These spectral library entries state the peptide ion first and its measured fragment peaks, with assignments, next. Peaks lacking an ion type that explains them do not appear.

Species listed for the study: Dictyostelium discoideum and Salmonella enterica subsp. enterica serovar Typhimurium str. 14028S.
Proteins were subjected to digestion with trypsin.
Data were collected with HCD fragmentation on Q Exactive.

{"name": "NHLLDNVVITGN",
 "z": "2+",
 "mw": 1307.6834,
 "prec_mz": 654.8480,
 "mz": [806.411, 133.060, 905.484, 291.128, 190.081, 707.344, 173.055, 365.191, 159.076, 252.108, 215.138, 404.213, 110.071, 273.118, 478.276, 789.391, 403.709],
 "height": [100, 80, 67, 58, 44, 37, 36, 32, 20, 19, 17, 15, 8, 7, 7, 6, 6],
 "ann": ["b7", "y1", "b8", "y3", "y2", "b6", "y2-NH3", "b3", "internal TG", "b2", "internal IT", "y4", "immonium H", "y3-H2O", "b4", "b7-NH3", "b7^2"]}
Est. probability: 99%

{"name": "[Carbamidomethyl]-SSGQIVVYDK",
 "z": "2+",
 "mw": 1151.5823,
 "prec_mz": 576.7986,
 "mz": [186.087, 425.201, 921.501, 117.066, 524.270, 147.112, 214.081, 136.075, 262.139, 623.338, 736.421, 129.102, 232.092, 417.171, 530.259, 204.097, 1008.530, 130.086, 299.170, 101.071, 398.236, 847.448],
 "height": [100, 95, 83, 75, 68, 62, 59, 57, 57, 57, 55, 54, 41, 33, 28, 27, 26, 26, 24, 19, 16, 13],
 "ann": ["internal GQ", "y3", "y8", "a1", "y4", "y1", "b2-H2O", "immonium Y", "y2", "y5", "y6", "y1-H2O", "b2", "b4", "b5", "a2", "y9", "y1-NH3", "internal GQI", "immonium Q", "internal GQIV", "y7-NH3"]}
Est. probability: 85%

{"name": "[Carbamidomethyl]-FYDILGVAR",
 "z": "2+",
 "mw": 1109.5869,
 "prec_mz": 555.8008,
 "mz": [177.101, 743.437, 340.164, 628.412, 515.327, 906.499, 402.244, 483.185, 136.075, 120.080, 175.118, 368.157, 246.154, 229.130, 399.224, 498.299, 385.217],
 "height": [100, 64, 37, 28, 28, 27, 22, 18, 13, 12, 10, 4, 4, 3, 3, 2, 2],
 "ann": ["a1", "y7", "a2", "y6", "y5", "y8", "y4", "b3", "immonium Y", "immonium F", "y1", "b2", "y2", "y2-NH3", "internal DILG", "y5-NH3", "y4-NH3"]}
Est. probability: 90%